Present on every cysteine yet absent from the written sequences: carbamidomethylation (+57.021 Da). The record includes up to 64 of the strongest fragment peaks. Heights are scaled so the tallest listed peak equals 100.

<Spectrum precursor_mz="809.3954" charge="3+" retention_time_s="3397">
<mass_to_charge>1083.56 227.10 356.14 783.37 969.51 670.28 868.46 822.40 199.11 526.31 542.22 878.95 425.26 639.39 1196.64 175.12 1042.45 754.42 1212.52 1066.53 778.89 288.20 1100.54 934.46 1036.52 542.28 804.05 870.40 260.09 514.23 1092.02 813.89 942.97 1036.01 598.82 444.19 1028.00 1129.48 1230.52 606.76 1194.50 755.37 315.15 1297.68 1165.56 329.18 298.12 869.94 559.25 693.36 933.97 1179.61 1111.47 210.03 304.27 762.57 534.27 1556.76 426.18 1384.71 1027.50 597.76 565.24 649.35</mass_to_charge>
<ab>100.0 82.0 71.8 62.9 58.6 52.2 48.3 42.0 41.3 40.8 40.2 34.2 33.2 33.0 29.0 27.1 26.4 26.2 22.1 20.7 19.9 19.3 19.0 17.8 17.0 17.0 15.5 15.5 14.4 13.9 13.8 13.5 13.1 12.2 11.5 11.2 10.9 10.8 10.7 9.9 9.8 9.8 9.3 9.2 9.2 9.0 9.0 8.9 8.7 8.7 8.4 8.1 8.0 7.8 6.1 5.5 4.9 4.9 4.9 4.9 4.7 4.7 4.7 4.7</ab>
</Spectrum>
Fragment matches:
175.12 y1 +R
288.20 y2 +L
425.26 y3 +H
526.31 y4 +T
639.39 y5 +L
754.42 y6 +D
868.46 y7 +N
969.51 y8 +T
1083.56 y9 +N
542.28 y9^2
1196.64 y10 +L
598.82 y10^2
1297.68 y11 +T
649.35 y11^2
1384.71 y12 +S
1556.76 y14 +GD
778.89 y14^2
822.40 y15^2 +S
878.95 y16^2 +L
942.97 y17^2 +Q
1036.01 y18^2 +W
1100.54 y19^2 +E
227.10 b2 +PE
356.14 b3 +E
542.22 b4 +W
670.28 b5 +Q
783.37 b6 +L
870.40 b7 +S
1042.45 b9 +GD
1129.48 b10 +S
1230.52 b11 +T
1066.53 y9-17
1179.61 y10-17
813.89 y15-17^2
869.94 y16-18^2
933.97 y17-18^2
934.46 y17-17^2
1027.50 y18-17^2
1092.02 y19-17^2
1111.47 b10-18
1212.52 b11-18
199.11 a2
514.23 a4
755.37 a6
260.09 int. SGD
315.15 int. WQ
329.18 int. QLS
426.18 int. EWQ-18
444.19 int. EWQ
1028.00 y18-17^2+i
1036.52 y18^2+i
Proposed peptide: PEEWQLSGDSTLNTNDLTHLR - very strong, 99%
Modified residues: none; Chemical formula: C103H160N30O38; Theoretical neutral mass: 2425.1510 Da; Taxon: Homo sapiens

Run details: Species of origin: Homo sapiens. The sample: strain: U2OS; material: cells; extract: SUMO-modified peptides enriched; method: Q Exactive HF, fractionated; fraction: fraction 2. Method used for fragmentation: HCD.